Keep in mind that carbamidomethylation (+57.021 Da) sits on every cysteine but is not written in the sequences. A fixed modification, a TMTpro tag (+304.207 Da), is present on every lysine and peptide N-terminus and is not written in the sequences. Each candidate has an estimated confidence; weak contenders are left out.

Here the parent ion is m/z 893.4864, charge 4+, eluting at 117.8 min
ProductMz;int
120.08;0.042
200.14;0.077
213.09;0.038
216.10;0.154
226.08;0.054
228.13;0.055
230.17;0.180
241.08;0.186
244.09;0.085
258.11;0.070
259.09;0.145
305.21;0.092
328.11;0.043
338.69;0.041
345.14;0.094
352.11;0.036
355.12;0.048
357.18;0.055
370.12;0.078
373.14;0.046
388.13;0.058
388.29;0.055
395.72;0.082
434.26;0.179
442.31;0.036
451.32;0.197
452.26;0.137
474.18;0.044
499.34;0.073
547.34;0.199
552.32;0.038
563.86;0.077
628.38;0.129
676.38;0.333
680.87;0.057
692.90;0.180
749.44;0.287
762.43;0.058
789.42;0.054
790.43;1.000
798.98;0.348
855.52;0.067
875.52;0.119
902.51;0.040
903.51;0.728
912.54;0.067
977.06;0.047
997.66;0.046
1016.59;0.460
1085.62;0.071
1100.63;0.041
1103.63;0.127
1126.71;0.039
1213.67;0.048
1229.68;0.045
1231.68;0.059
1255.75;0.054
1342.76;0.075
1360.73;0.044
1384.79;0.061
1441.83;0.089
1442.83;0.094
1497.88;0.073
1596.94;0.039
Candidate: ELENLLSQEEEENIVLEEENKK (prob. 99%)
Modifications: only the fixed ones | Formula: C136[13C]21H259N31[15N]6O55 | Explained intensity: 85% | Bond coverage: 20 of 21 | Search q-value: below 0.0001 | From protein: Golgin subfamily B member 1 (GOLGB1, Q14789) | Organism: Homo sapiens | Measured neutral mass: 3569.916 Da
Peak labels: y1 (451.32) | y2(2+) (442.31) | y3 (997.66) | y3(2+) (499.34) | y4 (1126.71) | y4(2+) (563.86) | y5 (1255.75) | y5(2+) (628.38) | y6 (1384.79) | y6(2+) (692.90) | y7 (1497.88) | y7(2+) (749.44) | y8 (1596.94) | y8(2+) (798.98) | y9(2+) (855.52) | y10(2+) (912.54) | y11(2+) (977.06) | b1 (434.26) | b2 (547.34) | b3 (676.38) | b4 (790.43) | b5 (903.51) | b6 (1016.59) | b7 (1103.63) | b8 (1231.68) | b9 (1360.73) | b7-H2O (1085.62) | b8-H2O (1213.67) | a4 (762.43) | a5 (875.52) | int(NL-CO) (200.14) | int(SQ) (216.10) | int(EN-H2O) (226.08) | int(NL) (228.13) | int(EE-H2O) (241.08) | int(EN) (244.09) | int(QE) (258.11) | int(EE) (259.09) | int(SQE) (345.14) | int(EEN-H2O) (355.12) | int(LEN) (357.18) | int(EEE-H2O) (370.12) | int(EEN) (373.14) | int(EEE) (388.13) | int(SQEE) (474.18) | tag ion (305.21)

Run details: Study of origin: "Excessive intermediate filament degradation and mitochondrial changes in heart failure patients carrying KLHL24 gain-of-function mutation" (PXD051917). Taxonomy: Homo sapiens. Protein cleavage by trypsin. Fragment spectra were generated by HCD and measured on Orbitrap Exploris 480.